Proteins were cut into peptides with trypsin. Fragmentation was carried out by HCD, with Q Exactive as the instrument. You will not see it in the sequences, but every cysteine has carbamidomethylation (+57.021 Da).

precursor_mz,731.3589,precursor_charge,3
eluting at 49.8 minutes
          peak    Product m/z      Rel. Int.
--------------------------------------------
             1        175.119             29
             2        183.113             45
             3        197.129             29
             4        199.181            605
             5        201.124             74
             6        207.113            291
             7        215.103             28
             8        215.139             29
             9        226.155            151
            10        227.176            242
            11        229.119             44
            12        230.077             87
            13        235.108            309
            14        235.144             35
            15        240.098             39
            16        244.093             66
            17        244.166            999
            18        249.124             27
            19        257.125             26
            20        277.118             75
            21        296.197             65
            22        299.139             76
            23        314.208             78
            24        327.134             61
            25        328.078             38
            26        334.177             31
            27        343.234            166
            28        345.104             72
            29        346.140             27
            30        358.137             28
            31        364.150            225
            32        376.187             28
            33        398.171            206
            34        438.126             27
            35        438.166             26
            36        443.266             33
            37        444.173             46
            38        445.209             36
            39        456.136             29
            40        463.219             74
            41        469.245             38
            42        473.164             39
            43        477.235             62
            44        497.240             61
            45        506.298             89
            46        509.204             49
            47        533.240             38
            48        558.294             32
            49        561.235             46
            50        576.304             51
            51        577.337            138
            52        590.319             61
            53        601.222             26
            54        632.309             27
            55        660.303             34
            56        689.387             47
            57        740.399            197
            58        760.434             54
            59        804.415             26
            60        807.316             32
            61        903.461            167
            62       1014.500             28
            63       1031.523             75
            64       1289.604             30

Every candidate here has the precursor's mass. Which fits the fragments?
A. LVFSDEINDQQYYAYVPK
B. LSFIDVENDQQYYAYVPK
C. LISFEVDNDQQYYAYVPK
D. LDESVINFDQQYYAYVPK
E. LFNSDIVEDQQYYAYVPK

C
Matches among the b and y ions: 9 for A, 11 for B, 13 for C, 9 for D and 8 for E.

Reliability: firm, 99%
What each peak is: 244.166 [y2 +PK] | 343.234 [y3 +V] | 506.298 [y4 +Y] | 577.337 [y5 +A] | 740.399 [y6 +Y] | 903.461 [y7 +Y] | 1031.523 [y8 +Q] | 227.176 [b2 +LI] | 314.208 [b3 +S] | 590.319 [b5 +FE] | 689.387 [b6 +V] | 804.415 [b7 +D] | 1289.604 [b11] | 226.155 [y2-H2O] | 1014.500 [y8-NH3] | 296.197 [b3-H2O] | 443.266 [b4-H2O] | 199.181 [a2] | 183.113 [IS-H2O internal] | 197.129 [VP internal] | 201.124 [IS internal] | 207.113 [SF-CO internal] | 215.103 [VD internal] | 229.119 [EV internal] | 230.077 [DN internal] | 235.108 [SF internal] | 244.093 [DQ internal] | 249.124 [FE-CO internal] | 257.125 [QQ internal] | 277.118 [FE internal] | 299.139 [YY-CO internal] | 327.134 [YY internal] | 334.177 [AYV internal] | 345.104 [DND internal] | 346.140 [SFE-H2O internal] | 358.137 [NDQ internal] | 364.150 [SFE internal] | 376.187 [FEV internal] | 398.171 [YYA internal] | 444.173 [VDND internal] | 463.219 [SFEV internal] | 473.164 [DNDQ internal] | 477.235 [ISFE internal] | 497.240 [YAYV internal] | 561.235 [YYAY internal]